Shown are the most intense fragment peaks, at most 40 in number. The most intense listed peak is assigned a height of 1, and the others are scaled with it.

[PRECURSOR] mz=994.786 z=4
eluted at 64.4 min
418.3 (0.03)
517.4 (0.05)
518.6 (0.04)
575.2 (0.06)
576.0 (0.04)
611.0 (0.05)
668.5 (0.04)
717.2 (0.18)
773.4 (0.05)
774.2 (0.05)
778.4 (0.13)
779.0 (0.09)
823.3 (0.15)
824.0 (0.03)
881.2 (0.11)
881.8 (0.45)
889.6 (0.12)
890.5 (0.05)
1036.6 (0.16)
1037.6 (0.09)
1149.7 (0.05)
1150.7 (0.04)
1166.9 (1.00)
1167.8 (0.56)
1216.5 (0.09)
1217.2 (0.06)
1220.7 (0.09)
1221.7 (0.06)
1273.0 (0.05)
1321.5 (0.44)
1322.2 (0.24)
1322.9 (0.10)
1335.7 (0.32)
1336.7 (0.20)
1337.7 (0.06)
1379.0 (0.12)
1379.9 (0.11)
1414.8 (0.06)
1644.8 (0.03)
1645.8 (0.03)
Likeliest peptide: (+304.21)-LVDQEFLADPLVPPQLTIK(+304.21)DFYM(+15.99)TDSISR
Confidence in the match: very likely, 90%
Alternatives: -
Mods: an iTRAQ 8-plex tag on the N-terminus, an iTRAQ 8-plex tag on K19 and oxidation on M23; Calculated mass: 3975.1165 Da; Explained intensity: 66%; Bonds covered: 10 of 28; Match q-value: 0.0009; From protein: NADH-ubiquinone oxidoreductase 75 kDa subunit, mitochondrial (Ndufs1, Q66HF1); Protein positions: 674-702; Order taken from the database: D3-E5, P13-R29
Explained peaks: 418.3 [b1], 517.4 [b2], 611.0 [b8++], 668.5 [b9++], 717.2 [b10++], 773.4 [b11++], 778.4 [y17+++], 823.3 [b12++], 881.2 [y20+++], 889.6 [b5], 890.5 [b5 isotope], 1036.6 [b6], 1037.6 [b6 isotope], 1149.7 [b7], 1150.7 [b7 isotope], 1166.9 [y17++], 1216.5 [y18++], 1220.7 [b8], 1221.7 [b8 isotope], 1273.0 [y19++], 1321.5 [y20++], 1335.7 [b9], 1336.7 [b9 isotope], 1379.0 [y21++], 1644.8 [b12], 1645.8 [b12 isotope]

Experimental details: Species of origin: Rattus rattus. The sample: material: INS-1E insulinoma cells; strain: INS-1E. Digestion of the proteins employed trypsin. Spectra were acquired by CID fragmentation; the instrument was LTQ Orbitrap Velos. The fragment scans are low resolution (about ±0.5 m/z).